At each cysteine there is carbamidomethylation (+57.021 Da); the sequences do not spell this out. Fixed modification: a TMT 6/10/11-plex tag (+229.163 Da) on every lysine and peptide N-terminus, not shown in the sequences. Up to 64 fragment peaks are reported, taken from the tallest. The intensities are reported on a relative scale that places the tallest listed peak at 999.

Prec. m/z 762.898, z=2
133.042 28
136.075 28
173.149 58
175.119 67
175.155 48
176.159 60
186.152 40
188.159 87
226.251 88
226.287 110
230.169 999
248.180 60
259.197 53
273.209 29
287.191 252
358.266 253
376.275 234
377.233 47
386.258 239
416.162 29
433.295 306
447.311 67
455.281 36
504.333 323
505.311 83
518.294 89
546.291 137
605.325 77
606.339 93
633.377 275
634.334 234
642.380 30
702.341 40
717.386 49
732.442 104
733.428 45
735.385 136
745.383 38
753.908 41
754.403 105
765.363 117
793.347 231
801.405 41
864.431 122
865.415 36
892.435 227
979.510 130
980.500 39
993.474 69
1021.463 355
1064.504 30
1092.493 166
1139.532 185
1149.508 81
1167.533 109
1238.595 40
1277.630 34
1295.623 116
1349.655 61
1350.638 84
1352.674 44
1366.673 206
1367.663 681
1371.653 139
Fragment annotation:
mz,ion
376.275,y1
433.295,y2
504.333,y3
633.377,y4
732.442,y5
979.510,y7
1139.532,y8
1238.595,y9
287.191,b1
386.258,b2
546.291,b3
793.347,b5
892.435,b6
1021.463,b7
1092.493,b8
1149.508,b9
259.197,a1
358.266,a2
518.294,a3
1064.504,a8
753.908,parent-H2O^2+
133.042,imm(C(cam))
230.169,cleaved tag
Candidates, best first:
* GVCSCVEAGK: 0.99
Matched intensity: 56%
Bond coverage: 8 of 9
Organism: Homo sapiens
Observed mass: 1523.781 Da
Residues the ladder does not order: S4-C5

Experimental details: Material from Homo sapiens was analysed. Conditions of this sample: strain: SaOS-2; material: osteosarcoma cells; tmt mix: MST4 overexpression and empty vector control, three replicates each. Digested with trypsin. The instrument in this experiment was Orbitrap Fusion; ions were fragmented by HCD.